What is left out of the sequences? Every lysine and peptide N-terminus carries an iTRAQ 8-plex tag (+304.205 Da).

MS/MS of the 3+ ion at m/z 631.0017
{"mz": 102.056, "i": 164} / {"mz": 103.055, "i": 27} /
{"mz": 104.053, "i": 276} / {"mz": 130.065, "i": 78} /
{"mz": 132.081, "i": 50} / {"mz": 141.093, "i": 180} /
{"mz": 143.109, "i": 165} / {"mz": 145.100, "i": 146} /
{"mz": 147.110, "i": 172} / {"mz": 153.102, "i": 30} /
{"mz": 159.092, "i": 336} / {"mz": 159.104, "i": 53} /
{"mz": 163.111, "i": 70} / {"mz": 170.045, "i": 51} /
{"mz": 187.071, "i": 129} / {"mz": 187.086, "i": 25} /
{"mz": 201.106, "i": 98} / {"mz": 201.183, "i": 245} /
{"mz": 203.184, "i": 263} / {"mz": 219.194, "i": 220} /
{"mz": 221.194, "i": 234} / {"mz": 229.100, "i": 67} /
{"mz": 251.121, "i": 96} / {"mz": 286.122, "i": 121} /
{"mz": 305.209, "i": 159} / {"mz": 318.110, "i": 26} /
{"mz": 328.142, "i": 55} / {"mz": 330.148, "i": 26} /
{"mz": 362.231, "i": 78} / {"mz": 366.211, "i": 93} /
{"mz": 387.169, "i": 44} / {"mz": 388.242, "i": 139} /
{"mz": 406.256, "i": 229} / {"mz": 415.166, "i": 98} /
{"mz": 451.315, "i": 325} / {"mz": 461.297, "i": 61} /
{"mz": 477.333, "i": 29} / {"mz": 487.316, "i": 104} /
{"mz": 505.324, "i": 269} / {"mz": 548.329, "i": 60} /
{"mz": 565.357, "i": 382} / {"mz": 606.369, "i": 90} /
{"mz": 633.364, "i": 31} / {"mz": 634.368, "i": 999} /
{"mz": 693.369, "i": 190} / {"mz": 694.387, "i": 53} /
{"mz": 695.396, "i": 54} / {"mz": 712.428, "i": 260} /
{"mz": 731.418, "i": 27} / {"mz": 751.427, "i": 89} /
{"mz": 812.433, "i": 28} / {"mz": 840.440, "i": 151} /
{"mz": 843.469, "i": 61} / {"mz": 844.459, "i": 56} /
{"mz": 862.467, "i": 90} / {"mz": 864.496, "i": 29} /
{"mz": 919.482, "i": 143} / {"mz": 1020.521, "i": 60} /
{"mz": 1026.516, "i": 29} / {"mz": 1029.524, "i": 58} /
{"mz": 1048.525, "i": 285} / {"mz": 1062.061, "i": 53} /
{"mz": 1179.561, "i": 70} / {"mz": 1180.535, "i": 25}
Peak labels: 451.315: y1; 565.357: y2; 712.428: y3; 843.469: y4; 1029.524: y6; 406.256: b1; 505.324: b2; 634.368: b3; 731.418: b4; 862.467: b5; 919.482: b6; 1048.525: b7; 1179.561: b8; 548.329: y2-NH3; 695.396: y3-NH3; 487.316: b2-H2O; 844.459: b5-H2O; 477.333: a2; 606.369: a3; 1020.521: a7; 187.071: internal GE; 201.106: internal PM-CO; 229.100: internal PM; 286.122: internal PMG; 318.110: internal MGE; 102.056: immonium E; 104.053: immonium M; 305.209: whole tag
Suggested sequence: TVEPMGEMFNK
Confidence: 99%
Chemical formula: C69[13C]14H135N19[15N]2O24S2; Monoisotopic mass: 1889.9841 Da; Matched intensity: 56%; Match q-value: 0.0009; Precursor neutral mass: 1889.983 Da; Residues the ladder does not order: none

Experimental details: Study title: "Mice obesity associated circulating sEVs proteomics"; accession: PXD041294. Experimental condition: organism: Mus musculus; strain: C57BL/6; material: circulating small extracellular vesicles from blood; extract: ultracentrifugation-purified small extracellular vesicles, tryptic peptides; diet: control diet and high fat diet samples mixed (iTRAQ). Digest: trypsin. Instrument: Q Exactive.